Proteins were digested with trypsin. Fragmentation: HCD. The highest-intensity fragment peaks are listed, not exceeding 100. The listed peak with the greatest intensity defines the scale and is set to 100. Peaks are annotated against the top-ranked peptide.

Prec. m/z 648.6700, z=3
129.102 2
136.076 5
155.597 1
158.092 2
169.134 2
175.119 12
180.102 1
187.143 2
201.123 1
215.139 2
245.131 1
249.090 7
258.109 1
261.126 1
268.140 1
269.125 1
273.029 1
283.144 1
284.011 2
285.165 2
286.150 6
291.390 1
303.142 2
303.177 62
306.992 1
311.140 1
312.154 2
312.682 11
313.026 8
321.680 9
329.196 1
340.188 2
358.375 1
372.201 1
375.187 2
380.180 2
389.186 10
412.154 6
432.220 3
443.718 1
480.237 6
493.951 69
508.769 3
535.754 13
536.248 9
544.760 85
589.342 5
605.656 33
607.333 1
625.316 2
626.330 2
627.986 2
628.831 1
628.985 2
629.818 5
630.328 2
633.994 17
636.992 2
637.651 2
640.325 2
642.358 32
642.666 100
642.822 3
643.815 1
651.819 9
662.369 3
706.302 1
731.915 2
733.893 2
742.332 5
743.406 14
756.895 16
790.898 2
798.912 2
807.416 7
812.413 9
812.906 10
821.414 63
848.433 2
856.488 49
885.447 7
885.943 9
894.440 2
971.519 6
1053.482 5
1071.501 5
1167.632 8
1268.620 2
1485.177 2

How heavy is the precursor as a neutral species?
The m/z less the proton mass (1.00728), all multiplied by 3, is 1942.988 Da.

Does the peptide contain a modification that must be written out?
No.

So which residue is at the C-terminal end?
It is arginine (R).

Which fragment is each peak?
- immonium Y, 136.076
- y1-NH3+, 158.092
- y1+, 175.119
- internal IT-CO, 187.143
- internal IT, 215.139
- internal EQ, 258.109
- y2-H2O+, 285.165
- y2-NH3+, 286.150
- y2+, 303.177
- b5++, 311.140
- internal PVD, 312.154
- y5-H2O++, 312.682
- y5++, 321.680
- internal PLE, 340.188
- y6++, 372.201
- b6-H2O++, 380.180
- b6++, 389.186
- y3+, 432.220
- b9-H2O++, 535.754
- b9-NH3++, 536.248
- b9++, 544.760
- y15+++, 605.656
- y5+, 642.358
- p-H2O+++, 642.666
- b11-H2O++, 642.822
- b11++, 651.819
- y11++, 662.369
- y12-NH3++, 731.915
- y6+, 743.406
- b13++, 756.895
- b14-H2O++, 812.413
- b14-NH3++, 812.906
- b14++, 821.414
- y7+, 856.488
- b15++, 885.447
- b15++ isotope, 885.943
- y8+, 971.519
- y10+, 1167.632

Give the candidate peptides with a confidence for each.
1) EGYDRRPVDITPLEQR - 99%